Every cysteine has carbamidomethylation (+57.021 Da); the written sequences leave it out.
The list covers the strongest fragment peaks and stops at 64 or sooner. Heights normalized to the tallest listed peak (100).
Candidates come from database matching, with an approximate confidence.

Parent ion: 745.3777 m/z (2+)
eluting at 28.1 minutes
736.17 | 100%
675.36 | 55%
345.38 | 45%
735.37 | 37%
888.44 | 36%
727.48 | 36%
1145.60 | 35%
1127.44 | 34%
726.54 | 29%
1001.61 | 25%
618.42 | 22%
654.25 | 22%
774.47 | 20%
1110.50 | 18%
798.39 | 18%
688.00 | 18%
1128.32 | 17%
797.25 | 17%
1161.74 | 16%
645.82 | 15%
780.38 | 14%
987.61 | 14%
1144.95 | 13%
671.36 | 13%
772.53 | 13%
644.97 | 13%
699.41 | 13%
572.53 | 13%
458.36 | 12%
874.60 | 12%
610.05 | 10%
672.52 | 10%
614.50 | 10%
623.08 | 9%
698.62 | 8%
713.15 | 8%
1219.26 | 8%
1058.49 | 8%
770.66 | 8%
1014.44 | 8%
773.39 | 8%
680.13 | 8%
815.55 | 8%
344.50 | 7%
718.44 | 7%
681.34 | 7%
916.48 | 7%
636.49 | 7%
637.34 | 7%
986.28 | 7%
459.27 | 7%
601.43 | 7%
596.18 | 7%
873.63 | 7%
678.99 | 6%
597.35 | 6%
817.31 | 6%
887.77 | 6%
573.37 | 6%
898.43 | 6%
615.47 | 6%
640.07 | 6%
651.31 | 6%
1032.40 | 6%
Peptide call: LGGTCLNVGCIPTK (confidence 99%)
Modified residues: only the fixed ones; Chemical formula: C62H108N18O20S2; Theoretical neutral mass: 1488.7429 Da; Precursor mass error: -1.4 ppm; Intensity explained: 44%; Cleavages seen: 8 of 13; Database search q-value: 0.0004; Measured neutral mass: 1488.741 Da; Order taken from the database: L1-T4, P12-K14
Assignments: y(3) = 345.38; y(4) = 458.36; y(5) = 618.42; y(6) = 675.36; y(7) = 774.47; y(8) = 888.44; y(9) = 1001.61; y(10) = 1161.74; b(8) = 815.55; b(10) = 1032.40; b(11) = 1145.60; y(5)-NH3 = 601.43; y(10)-H2O^2+ = 572.53; b(7)-NH3 = 699.41; b(8)-NH3 = 798.39; b(10)-H2O = 1014.44; precursor-H2O^2+ = 736.17

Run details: The study's record names Acetobacterium wieringae and Anaerotignum neopropionicum DSM 3847. Cell pellets lysed in SDS buffer with sonication; 60 µg protein run shortly on SDS-PAGE, lane cut into four slices, reduced, alkylated, in-gel trypsin digested, C18 cleanup; nanoLC C18 reversed phase, LTQ-Orbitrap XL positive mode, data-dependent CID MS/MS, label-free quantitation. Digest: trypsin. Spectra were acquired by CID fragmentation. Fragment m/z values are accurate only to about 0.5.